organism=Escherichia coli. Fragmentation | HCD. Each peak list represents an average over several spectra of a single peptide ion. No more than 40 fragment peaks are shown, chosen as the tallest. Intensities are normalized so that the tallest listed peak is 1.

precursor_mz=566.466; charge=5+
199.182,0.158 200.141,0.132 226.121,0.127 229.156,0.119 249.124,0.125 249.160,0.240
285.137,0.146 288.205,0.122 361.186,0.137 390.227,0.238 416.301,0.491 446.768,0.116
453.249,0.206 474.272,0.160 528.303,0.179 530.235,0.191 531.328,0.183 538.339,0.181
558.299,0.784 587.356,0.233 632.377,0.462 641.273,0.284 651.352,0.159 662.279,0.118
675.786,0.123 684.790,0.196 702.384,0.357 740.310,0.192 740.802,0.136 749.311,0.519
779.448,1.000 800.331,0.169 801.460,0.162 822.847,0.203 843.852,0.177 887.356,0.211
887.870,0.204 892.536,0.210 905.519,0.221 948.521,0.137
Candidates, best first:
  SSFHAYGREMDSEFEYLFTDLRK - 99%
PTMs: none; Theoretical neutral mass: 2827.2912 Da; Cleavages seen: 11 of 22; From protein: PFL-like enzyme TdcE (tdcE, P42632); Location: 125-147; Organism: Escherichia coli; Order not shown by the fragments: S1-A5, Y6-D11, L21-K23
Identified fragments:
m/z 779.448: y6
m/z 749.311: b13²⁺
m/z 416.301: y3
m/z 632.377: y5
m/z 641.273: b11²⁺
m/z 390.227: y6²⁺
m/z 892.536: y7
m/z 822.847: b14²⁺
m/z 684.790: b12²⁺
m/z 740.310: b13-H2O²⁺
m/z 530.235: b5
m/z 531.328: y4
m/z 528.303: y8²⁺
m/z 285.137: internal FH
m/z 740.802: b13-NH3²⁺
m/z 200.141: y3-NH3²⁺
m/z 249.124: internal FT
m/z 675.786: b12-H2O²⁺
m/z 446.768: y7²⁺